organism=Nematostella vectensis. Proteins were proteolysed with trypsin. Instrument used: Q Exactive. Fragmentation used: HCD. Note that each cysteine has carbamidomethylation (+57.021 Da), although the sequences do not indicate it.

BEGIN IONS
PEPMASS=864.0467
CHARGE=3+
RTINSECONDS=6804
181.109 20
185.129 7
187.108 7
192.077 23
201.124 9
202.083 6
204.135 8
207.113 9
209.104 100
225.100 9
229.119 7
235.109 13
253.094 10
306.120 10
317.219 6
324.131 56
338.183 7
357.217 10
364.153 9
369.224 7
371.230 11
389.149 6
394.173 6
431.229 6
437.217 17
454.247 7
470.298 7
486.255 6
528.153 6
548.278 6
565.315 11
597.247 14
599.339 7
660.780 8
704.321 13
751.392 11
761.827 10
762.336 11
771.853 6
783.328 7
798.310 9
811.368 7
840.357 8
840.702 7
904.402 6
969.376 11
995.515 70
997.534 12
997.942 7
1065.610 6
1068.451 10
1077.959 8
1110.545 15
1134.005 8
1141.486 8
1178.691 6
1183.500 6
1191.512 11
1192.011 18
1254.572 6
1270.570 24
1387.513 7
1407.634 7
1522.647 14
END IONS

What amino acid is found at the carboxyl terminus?
Arginine, i.e. R.

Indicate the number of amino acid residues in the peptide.
Residues: 20.

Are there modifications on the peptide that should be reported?
Yes, record deamidation on N10.

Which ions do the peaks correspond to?
338.18: y2+ +YR | 565.32: y4+ +NL | 751.39: y5+ +W | 995.52: y7+ +PF | 1110.55: y8+ +D | 1270.57: y9+ +C | 1407.63: y10+ +H | 704.32: y10++ | 1522.65: y11+ +N(+0.98) | 761.83: y11++ | 811.37: y12++ +V | 904.40: y14++ +GE | 1134.01: y17++ +LCW | 1191.51: y18++ +D | 209.10: b2+ +AH | 324.13: b3+ +D | 437.22: b4+ +L | 597.25: b5+ +C | 783.33: b6+ +W | 840.36: b7+ +G | 1068.45: b9+ +EV | 1183.50: b10+ +N(+0.98) | 660.78: b11++ +H | 798.31: b13++ +CD | 548.28: y4-NH3+ | 306.12: b3-H2O+ | 181.11: a2+ | 201.12: int DL-CO | 225.10: int HD-CO | 229.12: int DL | 253.09: int HD | 389.15: int DLC | 528.15: int N(+0.98)HCD | 1192.01: y18++ isotope

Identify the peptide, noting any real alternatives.
1. AHDLCWGEVN(+0.98)HCDPFWNLYR (0.99)

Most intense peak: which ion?
The ion b2+ gives the peak at m/z 209.104; it corresponds to the first 2 residues (AH), charge 1+.